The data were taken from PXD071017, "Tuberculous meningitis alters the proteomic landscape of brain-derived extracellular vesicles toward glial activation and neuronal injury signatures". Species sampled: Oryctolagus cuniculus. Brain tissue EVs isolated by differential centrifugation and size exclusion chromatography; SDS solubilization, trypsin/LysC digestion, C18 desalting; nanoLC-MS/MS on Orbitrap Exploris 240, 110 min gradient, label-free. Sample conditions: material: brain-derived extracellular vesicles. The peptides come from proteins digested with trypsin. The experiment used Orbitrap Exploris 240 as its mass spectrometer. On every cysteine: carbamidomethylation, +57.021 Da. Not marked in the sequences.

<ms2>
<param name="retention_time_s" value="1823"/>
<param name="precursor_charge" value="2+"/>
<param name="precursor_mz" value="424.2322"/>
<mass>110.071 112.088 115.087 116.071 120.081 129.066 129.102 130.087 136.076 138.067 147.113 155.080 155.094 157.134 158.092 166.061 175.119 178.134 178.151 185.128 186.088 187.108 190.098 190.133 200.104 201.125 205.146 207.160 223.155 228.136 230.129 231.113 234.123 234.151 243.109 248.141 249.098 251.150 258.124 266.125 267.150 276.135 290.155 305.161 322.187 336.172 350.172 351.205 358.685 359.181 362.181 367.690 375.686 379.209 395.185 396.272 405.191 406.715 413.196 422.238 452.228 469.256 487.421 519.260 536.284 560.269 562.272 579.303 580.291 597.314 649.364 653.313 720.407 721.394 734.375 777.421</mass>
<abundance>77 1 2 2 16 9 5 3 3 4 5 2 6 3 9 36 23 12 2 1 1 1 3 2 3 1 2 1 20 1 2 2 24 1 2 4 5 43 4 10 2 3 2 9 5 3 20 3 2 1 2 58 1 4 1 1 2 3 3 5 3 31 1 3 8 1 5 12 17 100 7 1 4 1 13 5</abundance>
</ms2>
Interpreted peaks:
110.07 imm. H
129.10 y1-H2O
130.09 y1-NH3
147.11 y1
249.10 b2-NH3
266.13 b2
267.15 y2-NH3
362.18 b3-NH3
379.21 b3
452.23 y4-NH3
469.26 y4
Interpretation: QHLGQHK
Confidence: toss-up
Close rivals: none
Observed mass: 846.450 Da